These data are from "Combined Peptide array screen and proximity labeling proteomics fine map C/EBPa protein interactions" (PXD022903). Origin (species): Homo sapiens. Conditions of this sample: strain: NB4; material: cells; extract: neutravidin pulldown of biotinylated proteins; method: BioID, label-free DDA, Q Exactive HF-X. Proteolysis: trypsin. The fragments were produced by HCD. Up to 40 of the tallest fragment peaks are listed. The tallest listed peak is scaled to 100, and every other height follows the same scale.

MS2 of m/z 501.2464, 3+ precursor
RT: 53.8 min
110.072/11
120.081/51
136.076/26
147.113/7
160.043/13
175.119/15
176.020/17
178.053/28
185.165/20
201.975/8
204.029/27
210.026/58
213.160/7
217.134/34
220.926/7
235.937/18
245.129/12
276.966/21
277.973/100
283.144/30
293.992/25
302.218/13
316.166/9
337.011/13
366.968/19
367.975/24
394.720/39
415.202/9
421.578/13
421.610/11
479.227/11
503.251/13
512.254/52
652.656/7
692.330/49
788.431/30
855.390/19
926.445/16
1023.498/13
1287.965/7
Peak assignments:
y1 +R 175.119
y6 692.330
y7(2+) +H 415.202
y8 +P 926.445
y9 +P 1023.498
y9(2+) 512.254
b2 +PF 245.129
b3 +A 316.166
b4 +Y 479.227
y9-H2O(2+) 503.251
a2 217.134
immonium H 110.072
immonium F 120.081
immonium Y 136.076
Assignment: PFAYPPHTFGPDR
Chance of being right: 99%
Alternative assignments: nothing close
PTMs: none
Formula: C72H96N18O18
Monoisotopic mass: 1500.7150 Da
Error: +1.6 ppm
Bonds covered: 7 of 12
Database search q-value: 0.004
Species: Homo sapiens
Observed mass: 1500.717 Da